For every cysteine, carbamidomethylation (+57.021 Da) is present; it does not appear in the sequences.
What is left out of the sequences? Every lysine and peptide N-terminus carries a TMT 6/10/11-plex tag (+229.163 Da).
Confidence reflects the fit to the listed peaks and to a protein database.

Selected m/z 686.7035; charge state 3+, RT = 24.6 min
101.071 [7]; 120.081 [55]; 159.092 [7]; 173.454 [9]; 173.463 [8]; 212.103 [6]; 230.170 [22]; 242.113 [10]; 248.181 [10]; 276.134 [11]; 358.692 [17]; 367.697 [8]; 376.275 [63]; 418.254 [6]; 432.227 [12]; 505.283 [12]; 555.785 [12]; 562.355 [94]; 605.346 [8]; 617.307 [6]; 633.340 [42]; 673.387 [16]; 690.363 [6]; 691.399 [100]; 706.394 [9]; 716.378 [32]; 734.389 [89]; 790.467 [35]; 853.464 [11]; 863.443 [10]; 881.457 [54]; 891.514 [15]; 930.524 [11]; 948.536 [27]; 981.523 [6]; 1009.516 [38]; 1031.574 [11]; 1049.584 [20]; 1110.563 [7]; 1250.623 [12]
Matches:
1. TSSQTFQTGTVEWK (firm)
Formula: C86[13C]8H146N20[15N]2O29
Theoretical neutral mass: 2057.0835 Da
Precursor error: +2.5 ppm
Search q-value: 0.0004
Precursor neutral mass: 2057.089 Da
Order not shown by the fragments: T1-S2
Peak identities:
m/z 376.275: y_1
m/z 562.355: y_2
m/z 691.399: y_3
m/z 790.467: y_4
m/z 891.514: y_5
m/z 948.536: y_6
m/z 1049.584: y_7
m/z 418.254: b_2
m/z 505.283: b_3
m/z 633.340: b_4
m/z 734.389: b_5
m/z 881.457: b_6
m/z 1009.516: b_7
m/z 1110.563: b_8
m/z 673.387: y_3-H2O
m/z 930.524: y_6-H2O
m/z 1031.574: y_7-H2O
m/z 716.378: b_5-H2O
m/z 863.443: b_6-H2O
m/z 1250.623: b_10-H2O
m/z 605.346: a_4
m/z 706.394: a_5
m/z 853.464: a_6
m/z 981.523: a_7
m/z 276.134: FQ internal
m/z 101.071: Q immonium
m/z 120.081: F immonium
m/z 159.092: W immonium
m/z 230.170: cleaved tag

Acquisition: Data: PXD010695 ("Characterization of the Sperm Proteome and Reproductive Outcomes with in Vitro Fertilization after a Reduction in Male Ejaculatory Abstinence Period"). Material from Homo sapiens was analysed. Conditions of this sample: material: sperm from semen; clinical group: normal. Protease: trypsin. Spectra were acquired by HCD fragmentation; the instrument was Orbitrap Fusion.